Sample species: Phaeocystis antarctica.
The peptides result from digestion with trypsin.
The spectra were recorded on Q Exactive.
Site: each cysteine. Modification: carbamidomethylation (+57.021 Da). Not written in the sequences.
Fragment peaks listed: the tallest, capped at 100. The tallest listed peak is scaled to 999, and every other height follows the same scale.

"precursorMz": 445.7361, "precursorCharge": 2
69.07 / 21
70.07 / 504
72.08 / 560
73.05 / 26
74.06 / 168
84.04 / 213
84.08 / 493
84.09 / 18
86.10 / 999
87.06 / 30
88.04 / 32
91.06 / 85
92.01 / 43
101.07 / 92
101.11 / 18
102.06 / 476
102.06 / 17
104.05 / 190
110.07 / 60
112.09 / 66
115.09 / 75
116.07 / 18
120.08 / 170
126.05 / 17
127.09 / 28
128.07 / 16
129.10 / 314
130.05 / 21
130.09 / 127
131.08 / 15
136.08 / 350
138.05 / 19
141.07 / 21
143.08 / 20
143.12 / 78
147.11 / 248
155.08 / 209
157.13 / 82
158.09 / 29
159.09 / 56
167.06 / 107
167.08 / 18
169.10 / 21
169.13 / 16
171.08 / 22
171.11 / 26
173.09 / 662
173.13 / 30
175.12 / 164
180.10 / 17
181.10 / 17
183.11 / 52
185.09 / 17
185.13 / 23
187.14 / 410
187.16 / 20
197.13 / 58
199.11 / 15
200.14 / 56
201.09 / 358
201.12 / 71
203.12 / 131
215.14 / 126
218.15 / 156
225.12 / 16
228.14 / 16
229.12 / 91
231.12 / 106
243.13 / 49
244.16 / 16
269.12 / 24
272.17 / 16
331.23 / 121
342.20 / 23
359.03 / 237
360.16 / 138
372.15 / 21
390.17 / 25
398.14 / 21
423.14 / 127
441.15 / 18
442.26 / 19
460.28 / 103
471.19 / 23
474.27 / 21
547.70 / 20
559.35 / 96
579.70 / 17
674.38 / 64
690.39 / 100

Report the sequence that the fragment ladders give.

The uncharged mass of the precursor at m/z 445.7361 (2+) is 889.458 Da.

Stepping through the y ions from the C-terminus, beginning from water plus a proton (19.018):
y1 147.11: +128.09 = K
y2 218.15: +71.04 = A
y3 331.23: +113.08 = L/I
y4 460.28: +129.05 = E
y5 559.35: +99.07 = V
y6 690.39: +131.04 = M
The last y ion falls 200.07 short of MH+, which corresponds to possibly A + E (order not shown)

From these steps alone: {200.07}MVELAK. Read L as L or I.

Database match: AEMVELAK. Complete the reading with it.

Gap 200.07 -> AE (200.080)
Peptide mass: 889.458 Da (calculated).

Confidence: 0.99
Labelled peaks:
147.11 y1
218.15 y2
331.23 y3
460.28 y4
559.35 y5
690.39 y6
201.09 b2
129.10 y1-H2O
130.09 y1-NH3
200.14 y2-H2O
201.12 y2-NH3
442.26 y4-H2O
173.09 a2
342.20 internal-VEL
360.16 internal-EMV
72.08 imm(V)
84.04 imm(E-H2O)
84.08 imm(K-NH3)
86.10 imm(L/I)
101.11 imm(K)
102.06 imm(E)
104.05 imm(M)